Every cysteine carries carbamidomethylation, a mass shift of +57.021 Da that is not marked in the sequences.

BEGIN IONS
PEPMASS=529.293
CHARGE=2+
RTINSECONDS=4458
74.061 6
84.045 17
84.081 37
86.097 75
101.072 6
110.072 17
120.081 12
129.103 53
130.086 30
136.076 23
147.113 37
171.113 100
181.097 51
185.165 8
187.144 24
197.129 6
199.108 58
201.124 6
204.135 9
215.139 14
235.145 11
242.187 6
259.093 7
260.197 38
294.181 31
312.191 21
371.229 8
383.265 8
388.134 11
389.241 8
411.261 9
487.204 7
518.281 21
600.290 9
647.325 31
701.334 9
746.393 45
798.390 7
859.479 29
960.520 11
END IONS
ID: PTLVEEEIK (99%)
Modifications: none
Chemical formula: C47H80N10O17
Share of listed intensity explained: 88%
Cleavages seen: 8 of 8
Taxon: Helicobacter pylori
Neutral mass: 1056.571 Da
Order not fixed by the main ion series: none
Annotation: {"147.113": "y1+", "260.197": "y2+", "389.241": "y3+", "518.281": "y4+", "647.325": "y5+", "746.393": "y6+", "859.479": "y7+", "960.520": "y8+", "199.108": "b2+", "312.191": "b3+", "411.261": "b4+", "798.390": "b7+", "129.103": "y1-H2O+", "130.086": "y1-NH3+", "242.187": "y2-H2O+", "371.229": "y3-H2O+", "181.097": "b2-H2O+", "294.181": "b3-H2O+", "171.113": "a2+", "383.265": "a4+", "187.144": "internal TL-CO", "197.129": "internal TL-H2O", "215.139": "internal TL", "259.093": "internal EE", "388.134": "internal EEE", "487.204": "internal VEEE", "74.061": "imm(T)", "84.045": "imm(E-H2O)", "84.081": "imm(K-NH3)", "86.097": "imm(L/I)"}

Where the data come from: Proteins were cut into peptides with trypsin.